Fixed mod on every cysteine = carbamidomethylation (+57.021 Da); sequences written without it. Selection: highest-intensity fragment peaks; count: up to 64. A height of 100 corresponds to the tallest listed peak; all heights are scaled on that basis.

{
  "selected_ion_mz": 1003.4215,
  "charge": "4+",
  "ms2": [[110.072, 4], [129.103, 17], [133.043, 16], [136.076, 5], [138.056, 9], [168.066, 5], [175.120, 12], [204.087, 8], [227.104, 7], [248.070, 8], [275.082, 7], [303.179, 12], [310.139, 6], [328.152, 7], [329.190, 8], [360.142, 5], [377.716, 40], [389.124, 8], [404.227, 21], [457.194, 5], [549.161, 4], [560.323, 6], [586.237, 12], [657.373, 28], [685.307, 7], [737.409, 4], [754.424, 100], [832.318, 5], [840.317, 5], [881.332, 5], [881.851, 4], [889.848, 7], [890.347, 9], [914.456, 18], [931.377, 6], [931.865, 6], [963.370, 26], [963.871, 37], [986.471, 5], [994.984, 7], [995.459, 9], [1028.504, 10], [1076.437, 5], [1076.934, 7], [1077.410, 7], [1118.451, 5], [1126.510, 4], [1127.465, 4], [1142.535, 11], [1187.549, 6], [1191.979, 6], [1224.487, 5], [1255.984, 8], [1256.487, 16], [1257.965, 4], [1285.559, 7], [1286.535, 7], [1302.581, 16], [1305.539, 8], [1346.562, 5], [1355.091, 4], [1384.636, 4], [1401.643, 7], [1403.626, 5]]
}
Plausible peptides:
* SCKPCPCHNGFSCSVM(ox)PETEEVVCNNCPPGVTGAR 99%
Chemical formula: C160H252N50O57S7
Precursor error: +4.1 ppm
Cleavages seen: 16 of 34
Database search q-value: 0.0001
Source protein: Laminin subunit gamma-2 (LAMC2, Q13753)
Position in protein: 458-492
Taxon: Homo sapiens
Annotated peaks:
y1 175.12
y3 303.18
y4 404.23
y6 560.32
y7 657.37
y7^2 329.19
y8 754.42
y8^2 377.72
y9 914.46
y10 1028.50
y11 1142.54
y12 1302.58
y13 1401.64
b2 248.07
b14^2 840.32
b15^2 889.85
b16^2 963.37
b21^2 1255.98
y12-NH3 1285.56
b15-NH3^2 881.33
int PE 227.10
int CN 275.08
int PET-H2O 310.14
int PET 328.15
int ETE 360.14
int CNN 389.12
int PETE 457.19
int CNNC 549.16
int PETEE 586.24
int PETEEV 685.31
imm(H) 110.07
imm(C(cam)) 133.04
b15^2 13C 890.35
b16^2 13C 963.87
b21^2 13C 1256.49

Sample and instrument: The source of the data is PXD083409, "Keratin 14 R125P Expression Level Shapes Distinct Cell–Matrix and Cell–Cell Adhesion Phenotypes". Sample species: Homo sapiens. Sample conditions: material: integrin adhesion complexes from keratinocytes; time: 72 h culture; extract: DTBP-crosslinked integrin adhesion complex isolation, in-gel trypsin digestion. The protease used was trypsin. MS instrument: Q Exactive HF.